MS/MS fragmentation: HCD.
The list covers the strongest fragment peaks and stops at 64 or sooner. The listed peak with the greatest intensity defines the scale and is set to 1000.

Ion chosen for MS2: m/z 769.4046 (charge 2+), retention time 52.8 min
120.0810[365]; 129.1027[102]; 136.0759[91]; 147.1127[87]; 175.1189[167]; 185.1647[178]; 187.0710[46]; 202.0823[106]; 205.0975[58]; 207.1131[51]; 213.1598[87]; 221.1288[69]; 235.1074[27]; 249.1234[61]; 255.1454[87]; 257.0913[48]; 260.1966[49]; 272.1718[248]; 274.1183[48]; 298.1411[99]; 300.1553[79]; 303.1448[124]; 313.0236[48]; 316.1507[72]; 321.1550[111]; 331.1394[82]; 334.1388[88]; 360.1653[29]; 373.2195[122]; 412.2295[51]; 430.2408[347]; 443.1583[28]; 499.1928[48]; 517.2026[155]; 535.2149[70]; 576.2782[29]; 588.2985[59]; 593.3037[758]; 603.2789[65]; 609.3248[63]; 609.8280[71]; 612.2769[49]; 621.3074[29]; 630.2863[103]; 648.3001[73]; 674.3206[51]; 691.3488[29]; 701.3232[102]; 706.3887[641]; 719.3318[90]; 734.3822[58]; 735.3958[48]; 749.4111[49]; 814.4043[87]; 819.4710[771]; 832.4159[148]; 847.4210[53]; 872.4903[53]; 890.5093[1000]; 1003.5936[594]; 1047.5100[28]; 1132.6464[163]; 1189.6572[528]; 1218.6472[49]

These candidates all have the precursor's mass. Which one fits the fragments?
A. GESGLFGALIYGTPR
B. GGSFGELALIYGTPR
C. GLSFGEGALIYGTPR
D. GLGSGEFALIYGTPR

The peptide is GGSFGELALIYGTPR (B). Matches (b and y ions) = 12 for A, 16 for B, 11 for C and 11 for D.

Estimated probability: 99%
Ions assigned: imm(F) 120.08 | imm(Y) 136.08 | y1 175.12 | int. GE 187.07 | b3 202.08 | int. FG 205.10 | int. SF-28 207.11 | int. SF 235.11 | y2-17 255.15 | y2 272.17 | int. GEL 300.16 | b4-18 331.14 | int. FGE 334.14 | y3 373.22 | y4-18 412.23 | y4 430.24 | b6-18 517.20 | b6 535.21 | y5-17 576.28 | y5 593.30 | b7-18 630.29 | b7 648.30 | b8-18 701.32 | y6 706.39 | b8 719.33 | b9-18 814.40 | y7 819.47 | b9 832.42 | y8 890.51 | y9 1003.59 | y10 1132.65 | y11 1189.66